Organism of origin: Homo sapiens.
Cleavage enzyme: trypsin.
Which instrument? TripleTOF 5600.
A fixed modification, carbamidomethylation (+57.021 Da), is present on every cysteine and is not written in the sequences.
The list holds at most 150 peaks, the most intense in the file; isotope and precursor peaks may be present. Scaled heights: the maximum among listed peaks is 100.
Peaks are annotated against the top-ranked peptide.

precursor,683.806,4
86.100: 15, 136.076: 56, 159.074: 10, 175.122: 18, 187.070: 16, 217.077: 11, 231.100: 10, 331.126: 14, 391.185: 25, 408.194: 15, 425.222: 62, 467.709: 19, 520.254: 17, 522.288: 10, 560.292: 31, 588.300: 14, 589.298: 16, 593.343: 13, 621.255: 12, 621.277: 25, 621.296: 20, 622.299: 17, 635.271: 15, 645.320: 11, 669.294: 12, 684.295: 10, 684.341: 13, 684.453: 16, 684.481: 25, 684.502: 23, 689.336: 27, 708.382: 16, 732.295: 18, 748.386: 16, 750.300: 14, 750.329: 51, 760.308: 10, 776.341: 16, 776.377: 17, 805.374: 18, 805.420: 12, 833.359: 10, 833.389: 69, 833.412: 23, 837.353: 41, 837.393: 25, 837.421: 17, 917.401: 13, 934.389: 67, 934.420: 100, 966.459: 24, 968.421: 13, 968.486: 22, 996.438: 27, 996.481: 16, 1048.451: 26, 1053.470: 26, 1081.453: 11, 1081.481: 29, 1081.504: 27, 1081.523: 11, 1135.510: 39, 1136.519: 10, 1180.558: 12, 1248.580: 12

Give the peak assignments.
y1 (175.122), y3 (391.185), y5 (621.277), y6 (750.329), y7 (837.353), y8 (934.420), y8²⁺ (467.709), y9 (1048.451), y11 (1248.580), b4 (425.222), b5 (588.300), b6 (689.336), b7 (776.377), b8 (833.389), b9 (996.438), b10 (1053.470), y8-NH3 (917.401), b4-NH3 (408.194), b13-H2O²⁺ (669.294), a5 (560.292), GT internal (159.074), NSE internal (331.126), Y immonium (136.076)

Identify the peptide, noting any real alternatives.
RGPNYTSGYGTNSELSNPSETESER
Estimated confidence: confident

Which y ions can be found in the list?
y1, y3, y5, y6, y7, y8, y9 and y11.

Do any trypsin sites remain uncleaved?
1, namely after R1.

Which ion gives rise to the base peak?
m/z 934.420 is y8: the last 8 residues (PSETESER), charge 1+.